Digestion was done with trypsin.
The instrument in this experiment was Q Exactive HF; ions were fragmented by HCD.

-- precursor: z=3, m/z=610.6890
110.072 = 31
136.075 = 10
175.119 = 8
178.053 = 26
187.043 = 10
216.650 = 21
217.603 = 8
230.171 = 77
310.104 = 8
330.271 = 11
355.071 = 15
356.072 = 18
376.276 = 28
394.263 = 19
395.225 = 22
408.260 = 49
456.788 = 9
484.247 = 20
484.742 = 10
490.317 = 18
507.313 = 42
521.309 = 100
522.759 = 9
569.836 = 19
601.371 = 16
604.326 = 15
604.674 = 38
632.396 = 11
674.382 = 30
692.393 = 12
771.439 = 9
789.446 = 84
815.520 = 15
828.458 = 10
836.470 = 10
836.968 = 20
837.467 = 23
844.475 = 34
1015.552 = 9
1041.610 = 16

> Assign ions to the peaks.
* 376.276 = y1
* 490.317 = y2
* 692.393 = y3
* 789.446 = y4
* 395.225 = y4^2+
* 1015.552 = y6
* 815.520 = b3
* 408.260 = b3^2+
* 456.788 = b4^2+
* 1041.610 = b5
* 521.309 = b5^2+
* 569.836 = b6^2+
* 674.382 = y3-18
* 771.439 = y4-18
* 230.171 = tag ion

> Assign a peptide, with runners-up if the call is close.
[TMT6plex]-K[TMT6plex]NNPEPW[Oxidation]NK[TMT6plex], probability 0.90

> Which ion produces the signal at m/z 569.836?
It is b6^2+ at m/z 569.836: the first 6 residues (KNNPEP), charge 2+.

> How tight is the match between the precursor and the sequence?
Referenced to the computed m/z of 610.6874, the error is +2.6 ppm.